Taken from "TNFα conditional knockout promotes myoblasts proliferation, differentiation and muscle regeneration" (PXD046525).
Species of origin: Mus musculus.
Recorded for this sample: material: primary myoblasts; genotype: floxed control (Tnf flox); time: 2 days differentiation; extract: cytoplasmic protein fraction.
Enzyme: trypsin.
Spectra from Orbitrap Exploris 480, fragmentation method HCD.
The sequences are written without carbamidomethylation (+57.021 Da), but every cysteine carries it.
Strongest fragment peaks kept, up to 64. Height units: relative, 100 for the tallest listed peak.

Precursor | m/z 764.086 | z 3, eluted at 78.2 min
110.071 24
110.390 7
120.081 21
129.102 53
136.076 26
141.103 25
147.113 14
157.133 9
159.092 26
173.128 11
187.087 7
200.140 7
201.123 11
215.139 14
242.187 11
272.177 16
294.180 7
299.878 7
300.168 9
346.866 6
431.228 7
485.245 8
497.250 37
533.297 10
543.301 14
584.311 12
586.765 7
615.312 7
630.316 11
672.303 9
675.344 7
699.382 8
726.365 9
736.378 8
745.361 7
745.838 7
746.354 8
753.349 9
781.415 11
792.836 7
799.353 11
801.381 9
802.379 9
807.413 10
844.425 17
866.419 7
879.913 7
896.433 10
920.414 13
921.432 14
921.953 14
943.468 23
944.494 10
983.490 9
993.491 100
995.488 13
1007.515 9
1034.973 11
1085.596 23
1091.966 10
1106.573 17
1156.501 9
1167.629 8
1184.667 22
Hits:
* LKPYVAAQVDVLPDTFTLGDK, probability 90%
Share of listed intensity explained: 43% | Bond coverage: 8 of 20 | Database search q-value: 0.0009 | Protein match: Receptor-type tyrosine-protein phosphatase F (Ptprf, A2A8L5) | Location: 1174-1194 | Species: Mus musculus | Measured neutral mass: 2289.236 Da | Order not fixed by the main ion series: L1-K2, P3-D10, T15-F16, T17-D20
Peaks accounted for: {"F immonium": 120.08, "y1-H2O": 129.10, "Y immonium": 136.08, "y1": 147.11, "b2": 242.19, "int(PYVA)": 431.23, "y9²⁺": 497.25, "y5": 533.30, "b10²⁺": 543.30, "y7": 781.42, "y8": 896.43, "y9": 993.49, "b10": 1085.60, "y10": 1106.57, "b11-NH3": 1167.63, "b11": 1184.67}